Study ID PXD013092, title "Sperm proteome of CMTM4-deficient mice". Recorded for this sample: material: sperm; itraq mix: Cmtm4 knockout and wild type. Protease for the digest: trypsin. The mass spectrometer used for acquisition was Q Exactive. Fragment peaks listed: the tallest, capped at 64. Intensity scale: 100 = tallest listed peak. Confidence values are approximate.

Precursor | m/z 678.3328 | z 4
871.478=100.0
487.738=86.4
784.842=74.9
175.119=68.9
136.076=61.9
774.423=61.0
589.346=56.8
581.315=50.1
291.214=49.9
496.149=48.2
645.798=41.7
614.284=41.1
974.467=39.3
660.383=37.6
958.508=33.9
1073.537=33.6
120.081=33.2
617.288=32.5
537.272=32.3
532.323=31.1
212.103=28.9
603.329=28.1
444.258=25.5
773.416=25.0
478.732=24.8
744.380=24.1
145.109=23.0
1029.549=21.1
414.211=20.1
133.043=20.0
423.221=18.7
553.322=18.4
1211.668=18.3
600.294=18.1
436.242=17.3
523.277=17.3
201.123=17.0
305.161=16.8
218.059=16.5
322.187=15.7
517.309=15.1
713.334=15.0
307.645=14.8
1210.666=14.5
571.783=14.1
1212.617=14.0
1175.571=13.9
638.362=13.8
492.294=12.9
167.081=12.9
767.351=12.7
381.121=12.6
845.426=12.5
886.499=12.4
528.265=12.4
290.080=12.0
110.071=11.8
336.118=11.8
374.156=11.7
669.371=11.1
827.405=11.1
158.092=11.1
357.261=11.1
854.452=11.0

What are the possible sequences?
[+144.1021]-EGLHYTEVC[+57.0215]GYDIASPNAGPLFR
Certainty: secure, 99%

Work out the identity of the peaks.
175.119 -> y1; 322.187 -> y2; 532.323 -> y4; 589.346 -> y5; 660.383 -> y6; 774.423 -> y7; 871.478 -> y8; 436.242 -> y8(2+); 958.508 -> y9; 1029.549 -> y10; 444.258 -> b3; 581.315 -> b4; 744.380 -> b5; 845.426 -> b6; 423.221 -> b6(2+); 974.467 -> b7; 487.738 -> b7(2+); 1073.537 -> b8; 537.272 -> b8(2+); 617.288 -> b9(2+); 645.798 -> b10(2+); 784.842 -> b12(2+); 158.092 -> y1-NH3; 305.161 -> y2-NH3; 854.452 -> y8-NH3; 414.211 -> b6-H2O(2+); 478.732 -> b7-H2O(2+); 528.265 -> b8-H2O(2+); 553.322 -> a4; 212.103 -> internal PN; 218.059 -> internal C[+57.0215]G; 336.118 -> internal GYD; 381.121 -> internal C[+57.0215]GY; 496.149 -> internal C[+57.0215]GYD; 110.071 -> H immonium; 120.081 -> F immonium; 133.043 -> C(cam) immonium; 136.076 -> Y immonium; 145.109 -> whole tag

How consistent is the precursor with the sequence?
The error is +1.6 ppm, given a calculated m/z of 678.3317.

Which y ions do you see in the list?
y1, y2, y4, y5, y6, y7, y8, y9 and y10.